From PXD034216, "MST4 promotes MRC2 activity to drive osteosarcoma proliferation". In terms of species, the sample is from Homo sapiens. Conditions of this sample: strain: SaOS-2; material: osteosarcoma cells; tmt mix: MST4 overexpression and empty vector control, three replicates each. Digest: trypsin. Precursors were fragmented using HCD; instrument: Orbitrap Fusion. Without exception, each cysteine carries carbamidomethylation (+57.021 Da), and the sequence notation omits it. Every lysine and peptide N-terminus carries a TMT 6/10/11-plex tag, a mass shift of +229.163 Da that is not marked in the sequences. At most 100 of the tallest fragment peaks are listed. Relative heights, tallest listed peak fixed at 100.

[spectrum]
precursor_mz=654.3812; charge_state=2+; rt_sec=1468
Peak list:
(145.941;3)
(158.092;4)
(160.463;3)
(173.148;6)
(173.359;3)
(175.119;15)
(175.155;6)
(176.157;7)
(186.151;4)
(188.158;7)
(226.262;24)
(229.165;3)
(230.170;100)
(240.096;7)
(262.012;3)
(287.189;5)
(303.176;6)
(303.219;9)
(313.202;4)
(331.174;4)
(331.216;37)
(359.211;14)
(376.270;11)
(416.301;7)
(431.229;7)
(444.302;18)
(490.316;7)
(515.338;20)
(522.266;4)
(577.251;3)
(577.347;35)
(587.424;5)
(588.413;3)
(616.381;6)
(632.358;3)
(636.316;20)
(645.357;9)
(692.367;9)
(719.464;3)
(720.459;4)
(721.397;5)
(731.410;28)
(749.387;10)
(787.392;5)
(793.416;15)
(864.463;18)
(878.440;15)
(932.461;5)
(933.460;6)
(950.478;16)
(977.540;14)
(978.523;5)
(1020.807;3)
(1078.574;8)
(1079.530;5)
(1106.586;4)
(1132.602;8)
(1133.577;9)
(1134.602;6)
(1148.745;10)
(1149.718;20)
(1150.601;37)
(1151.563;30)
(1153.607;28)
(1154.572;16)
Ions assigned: 230.170 tag ion, 303.219 a1, 331.216 b1, 376.270 y1, 416.301 a2, 444.302 b2, 490.316 y2, 515.338 b3, 577.347 y3, 616.381 b4, 692.367 y4, 731.410 b5, 793.416 y5, 864.463 y6, 977.540 y7
Putative peptide: TLATDSNK
Match probability: 99%
Elemental formula: C50[13C]8H100N12[15N]2O19; Theoretical neutral mass: 1306.7498 Da; Precursor mass error: -1.5 ppm; Share of listed intensity explained: 43%; Cleavages seen: 7 of 7; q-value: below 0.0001; From protein: Interferon-related developmental regulator 2 (IFRD2, Q12894)